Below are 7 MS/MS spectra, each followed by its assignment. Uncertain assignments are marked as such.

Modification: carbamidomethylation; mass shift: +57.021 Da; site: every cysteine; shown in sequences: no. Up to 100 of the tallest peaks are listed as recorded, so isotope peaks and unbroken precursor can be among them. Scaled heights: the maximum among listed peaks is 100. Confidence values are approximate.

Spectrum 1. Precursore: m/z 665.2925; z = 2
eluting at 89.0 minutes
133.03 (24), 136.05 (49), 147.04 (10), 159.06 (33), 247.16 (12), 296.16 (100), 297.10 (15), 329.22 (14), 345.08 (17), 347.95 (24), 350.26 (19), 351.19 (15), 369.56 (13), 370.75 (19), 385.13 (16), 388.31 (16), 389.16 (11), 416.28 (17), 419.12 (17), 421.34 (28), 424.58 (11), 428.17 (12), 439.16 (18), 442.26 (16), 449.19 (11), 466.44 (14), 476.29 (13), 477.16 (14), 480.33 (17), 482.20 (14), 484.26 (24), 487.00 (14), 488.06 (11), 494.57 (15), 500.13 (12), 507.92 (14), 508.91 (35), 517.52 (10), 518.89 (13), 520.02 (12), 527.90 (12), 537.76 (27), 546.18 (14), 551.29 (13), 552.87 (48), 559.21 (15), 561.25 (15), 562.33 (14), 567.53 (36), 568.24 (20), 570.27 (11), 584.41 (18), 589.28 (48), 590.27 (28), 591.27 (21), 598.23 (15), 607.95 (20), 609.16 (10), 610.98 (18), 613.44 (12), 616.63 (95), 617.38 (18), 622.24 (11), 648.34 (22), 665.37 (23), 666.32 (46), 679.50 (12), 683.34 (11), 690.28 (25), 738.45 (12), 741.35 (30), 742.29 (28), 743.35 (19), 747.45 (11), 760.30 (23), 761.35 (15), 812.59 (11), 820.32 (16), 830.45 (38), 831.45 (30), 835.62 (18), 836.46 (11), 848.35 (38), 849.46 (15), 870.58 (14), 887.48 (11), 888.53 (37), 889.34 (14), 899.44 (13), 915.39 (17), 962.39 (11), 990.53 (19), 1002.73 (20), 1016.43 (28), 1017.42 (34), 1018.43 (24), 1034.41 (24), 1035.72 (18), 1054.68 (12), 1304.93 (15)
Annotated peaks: nothing assigned
Candidate peptides: unknown

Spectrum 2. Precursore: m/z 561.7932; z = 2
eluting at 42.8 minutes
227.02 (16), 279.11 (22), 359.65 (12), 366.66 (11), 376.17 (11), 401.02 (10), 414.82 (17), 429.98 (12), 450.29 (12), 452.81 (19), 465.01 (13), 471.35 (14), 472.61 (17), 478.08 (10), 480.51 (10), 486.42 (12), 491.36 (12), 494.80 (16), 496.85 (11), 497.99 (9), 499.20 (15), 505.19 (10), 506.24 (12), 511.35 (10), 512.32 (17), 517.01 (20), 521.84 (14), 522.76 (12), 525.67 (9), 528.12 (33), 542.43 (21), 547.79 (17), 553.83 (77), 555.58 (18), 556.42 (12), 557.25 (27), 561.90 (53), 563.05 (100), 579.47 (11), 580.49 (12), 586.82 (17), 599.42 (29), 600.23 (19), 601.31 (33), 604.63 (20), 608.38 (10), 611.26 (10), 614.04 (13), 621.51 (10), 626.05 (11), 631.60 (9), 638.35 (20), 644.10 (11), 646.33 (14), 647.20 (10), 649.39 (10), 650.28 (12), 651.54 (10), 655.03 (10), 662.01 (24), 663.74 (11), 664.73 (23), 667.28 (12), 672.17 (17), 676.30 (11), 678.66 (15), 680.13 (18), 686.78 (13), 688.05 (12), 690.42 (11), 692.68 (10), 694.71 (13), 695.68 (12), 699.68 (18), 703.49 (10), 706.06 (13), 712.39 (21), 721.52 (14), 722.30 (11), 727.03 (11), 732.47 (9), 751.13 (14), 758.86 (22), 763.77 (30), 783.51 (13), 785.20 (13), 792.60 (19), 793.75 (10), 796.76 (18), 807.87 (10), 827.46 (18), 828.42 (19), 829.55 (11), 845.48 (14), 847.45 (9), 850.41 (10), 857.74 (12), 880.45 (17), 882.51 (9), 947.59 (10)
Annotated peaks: nothing assigned
Candidate peptides: unknown

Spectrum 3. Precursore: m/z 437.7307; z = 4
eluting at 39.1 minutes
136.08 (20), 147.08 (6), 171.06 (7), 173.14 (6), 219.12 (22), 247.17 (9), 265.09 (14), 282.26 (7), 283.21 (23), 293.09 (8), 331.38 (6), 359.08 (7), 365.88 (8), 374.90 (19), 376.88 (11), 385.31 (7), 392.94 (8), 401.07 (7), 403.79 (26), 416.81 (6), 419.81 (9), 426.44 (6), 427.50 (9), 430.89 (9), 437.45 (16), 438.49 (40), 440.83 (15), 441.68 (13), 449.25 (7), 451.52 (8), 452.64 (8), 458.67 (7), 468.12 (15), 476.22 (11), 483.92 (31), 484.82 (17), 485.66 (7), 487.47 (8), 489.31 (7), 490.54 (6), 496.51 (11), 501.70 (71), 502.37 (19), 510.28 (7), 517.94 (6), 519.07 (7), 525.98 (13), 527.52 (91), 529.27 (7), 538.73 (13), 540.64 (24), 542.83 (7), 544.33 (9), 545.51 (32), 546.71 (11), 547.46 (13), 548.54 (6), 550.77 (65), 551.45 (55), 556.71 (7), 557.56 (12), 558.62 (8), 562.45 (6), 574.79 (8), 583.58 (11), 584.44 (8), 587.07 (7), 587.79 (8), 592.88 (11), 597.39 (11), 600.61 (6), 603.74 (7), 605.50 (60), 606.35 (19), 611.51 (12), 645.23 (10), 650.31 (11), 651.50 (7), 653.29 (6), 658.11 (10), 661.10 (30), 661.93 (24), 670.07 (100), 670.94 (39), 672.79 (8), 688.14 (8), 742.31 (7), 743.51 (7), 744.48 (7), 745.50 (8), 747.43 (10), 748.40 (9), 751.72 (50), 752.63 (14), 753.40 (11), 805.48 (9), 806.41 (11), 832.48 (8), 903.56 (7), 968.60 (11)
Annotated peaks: 136.08 [Imm-Y], 147.08 [y1], 219.12 [a2], 247.17 [b2], 551.45 [b9-H2O++], 605.50 [y11++], 670.07 [y12++], 672.79 [b11++], 744.48 [y7], 751.72 [y13++], 968.60 [y9]
Candidate peptides:
1. VFYELQHSDKPVGTK (0.65)
2. another sequence or form (0.35)

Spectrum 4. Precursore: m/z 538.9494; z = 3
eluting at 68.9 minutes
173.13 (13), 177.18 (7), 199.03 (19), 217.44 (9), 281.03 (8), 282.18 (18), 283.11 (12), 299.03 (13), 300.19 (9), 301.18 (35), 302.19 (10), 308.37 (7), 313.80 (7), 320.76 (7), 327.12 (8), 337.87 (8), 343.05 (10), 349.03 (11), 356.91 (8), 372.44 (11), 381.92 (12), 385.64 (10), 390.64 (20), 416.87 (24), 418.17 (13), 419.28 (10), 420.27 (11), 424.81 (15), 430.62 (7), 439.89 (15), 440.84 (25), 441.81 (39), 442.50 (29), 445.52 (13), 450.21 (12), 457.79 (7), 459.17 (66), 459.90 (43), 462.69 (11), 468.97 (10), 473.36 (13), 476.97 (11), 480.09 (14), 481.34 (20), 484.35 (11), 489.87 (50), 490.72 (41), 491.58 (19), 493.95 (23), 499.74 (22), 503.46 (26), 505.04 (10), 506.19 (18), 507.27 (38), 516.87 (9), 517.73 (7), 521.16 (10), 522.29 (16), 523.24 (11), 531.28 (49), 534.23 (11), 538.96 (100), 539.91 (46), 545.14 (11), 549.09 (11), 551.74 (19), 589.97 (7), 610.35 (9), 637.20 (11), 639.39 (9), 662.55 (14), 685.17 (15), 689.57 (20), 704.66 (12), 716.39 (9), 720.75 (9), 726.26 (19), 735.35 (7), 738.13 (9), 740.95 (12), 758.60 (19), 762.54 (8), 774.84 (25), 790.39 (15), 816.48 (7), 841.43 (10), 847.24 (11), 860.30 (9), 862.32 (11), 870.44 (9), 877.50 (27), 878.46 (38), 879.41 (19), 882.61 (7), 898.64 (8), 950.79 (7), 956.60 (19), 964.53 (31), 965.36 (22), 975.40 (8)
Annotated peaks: nothing assigned
Candidate peptides: not identified

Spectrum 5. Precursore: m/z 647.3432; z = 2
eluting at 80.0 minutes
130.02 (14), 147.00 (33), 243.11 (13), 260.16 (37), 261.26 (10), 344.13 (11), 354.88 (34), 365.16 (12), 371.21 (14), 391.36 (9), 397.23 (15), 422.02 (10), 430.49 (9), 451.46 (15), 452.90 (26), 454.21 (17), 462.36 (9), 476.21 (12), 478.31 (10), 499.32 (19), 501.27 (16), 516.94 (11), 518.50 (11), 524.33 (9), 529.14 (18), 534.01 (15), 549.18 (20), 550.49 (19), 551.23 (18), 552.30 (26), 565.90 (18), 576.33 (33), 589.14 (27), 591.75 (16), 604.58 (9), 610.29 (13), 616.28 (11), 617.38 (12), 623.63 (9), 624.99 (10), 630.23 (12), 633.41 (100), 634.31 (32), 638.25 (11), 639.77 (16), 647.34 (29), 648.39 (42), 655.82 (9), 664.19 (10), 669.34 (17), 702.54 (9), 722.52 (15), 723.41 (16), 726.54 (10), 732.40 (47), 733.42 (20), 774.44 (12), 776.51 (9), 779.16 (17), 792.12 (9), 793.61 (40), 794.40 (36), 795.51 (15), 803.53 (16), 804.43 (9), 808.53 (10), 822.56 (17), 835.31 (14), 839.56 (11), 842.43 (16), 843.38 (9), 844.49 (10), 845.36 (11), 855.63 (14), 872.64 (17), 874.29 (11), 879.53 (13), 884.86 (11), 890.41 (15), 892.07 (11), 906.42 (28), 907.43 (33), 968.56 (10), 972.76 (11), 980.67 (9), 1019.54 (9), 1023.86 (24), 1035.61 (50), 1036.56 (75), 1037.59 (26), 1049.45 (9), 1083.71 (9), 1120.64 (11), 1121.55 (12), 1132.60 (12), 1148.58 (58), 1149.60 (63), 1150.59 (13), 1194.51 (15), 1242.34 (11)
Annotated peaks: nothing assigned
Candidate peptides: no peptide assigned

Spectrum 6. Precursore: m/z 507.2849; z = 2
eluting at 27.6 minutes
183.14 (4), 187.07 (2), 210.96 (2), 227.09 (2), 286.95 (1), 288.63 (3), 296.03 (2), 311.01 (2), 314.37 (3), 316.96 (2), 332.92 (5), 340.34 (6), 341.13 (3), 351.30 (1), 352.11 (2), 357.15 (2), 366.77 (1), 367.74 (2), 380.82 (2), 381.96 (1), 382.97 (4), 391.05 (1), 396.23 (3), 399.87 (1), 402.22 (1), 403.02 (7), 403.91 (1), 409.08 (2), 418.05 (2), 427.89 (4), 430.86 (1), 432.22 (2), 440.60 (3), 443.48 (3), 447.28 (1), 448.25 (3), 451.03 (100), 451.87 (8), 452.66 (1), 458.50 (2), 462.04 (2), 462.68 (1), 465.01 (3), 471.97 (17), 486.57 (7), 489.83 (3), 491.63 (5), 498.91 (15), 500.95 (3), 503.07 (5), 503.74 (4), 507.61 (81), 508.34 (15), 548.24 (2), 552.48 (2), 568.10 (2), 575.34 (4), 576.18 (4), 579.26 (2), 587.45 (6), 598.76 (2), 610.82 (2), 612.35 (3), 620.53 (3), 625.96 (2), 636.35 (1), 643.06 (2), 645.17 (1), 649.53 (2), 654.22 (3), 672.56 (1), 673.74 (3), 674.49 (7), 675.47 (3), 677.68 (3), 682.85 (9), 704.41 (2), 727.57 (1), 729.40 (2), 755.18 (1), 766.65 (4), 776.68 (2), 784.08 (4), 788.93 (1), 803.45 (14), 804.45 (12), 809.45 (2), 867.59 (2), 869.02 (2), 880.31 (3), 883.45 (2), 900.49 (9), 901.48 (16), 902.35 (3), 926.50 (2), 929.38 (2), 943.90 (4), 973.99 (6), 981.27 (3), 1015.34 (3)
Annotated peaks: 183.14 [a2], 340.34 [b3], 451.03 [y8++], 575.34 [y5], 674.49 [y6], 675.47 [y6 isotope], 803.45 [y7], 883.45 [y8-NH3], 900.49 [y8]
Candidate peptides:
1. LPEVQQATK (0.85)
2. another sequence or form (0.15)

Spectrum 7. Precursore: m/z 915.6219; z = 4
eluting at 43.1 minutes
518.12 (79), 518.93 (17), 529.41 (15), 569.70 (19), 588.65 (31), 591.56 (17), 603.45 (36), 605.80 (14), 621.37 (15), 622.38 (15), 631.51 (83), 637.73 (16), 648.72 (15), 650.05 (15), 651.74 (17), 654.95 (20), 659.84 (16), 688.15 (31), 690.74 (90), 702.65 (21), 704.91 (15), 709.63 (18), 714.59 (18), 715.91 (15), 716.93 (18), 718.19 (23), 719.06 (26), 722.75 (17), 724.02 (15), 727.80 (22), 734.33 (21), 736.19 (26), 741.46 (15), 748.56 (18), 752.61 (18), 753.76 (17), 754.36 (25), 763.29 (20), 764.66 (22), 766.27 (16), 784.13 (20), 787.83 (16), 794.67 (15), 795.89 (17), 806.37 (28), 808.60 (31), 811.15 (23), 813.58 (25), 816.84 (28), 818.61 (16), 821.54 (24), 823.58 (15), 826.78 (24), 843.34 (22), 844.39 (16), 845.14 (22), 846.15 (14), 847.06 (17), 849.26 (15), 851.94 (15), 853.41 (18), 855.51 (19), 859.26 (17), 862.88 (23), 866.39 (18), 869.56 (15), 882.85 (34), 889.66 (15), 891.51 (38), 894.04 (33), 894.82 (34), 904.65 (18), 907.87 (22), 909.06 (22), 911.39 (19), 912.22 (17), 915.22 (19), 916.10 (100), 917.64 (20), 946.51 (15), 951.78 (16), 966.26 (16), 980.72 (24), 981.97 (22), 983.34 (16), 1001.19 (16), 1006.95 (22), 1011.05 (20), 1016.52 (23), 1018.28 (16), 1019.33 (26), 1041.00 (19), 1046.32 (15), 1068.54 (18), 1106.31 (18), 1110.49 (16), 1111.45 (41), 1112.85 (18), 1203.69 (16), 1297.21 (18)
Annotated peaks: nothing assigned
Candidate peptides: no reliable match

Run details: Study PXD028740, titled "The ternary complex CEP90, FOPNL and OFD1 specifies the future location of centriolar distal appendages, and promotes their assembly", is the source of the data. Taxon: Homo sapiens. The sample: strain: HEK293 Flp-In T-REx; material: centrosome-nucleus complexes; extract: streptavidin pull-down (BioID). Protease used: trypsin. These are CID spectra acquired on Orbitrap Fusion. The fragment scans are low resolution (about ±0.5 m/z).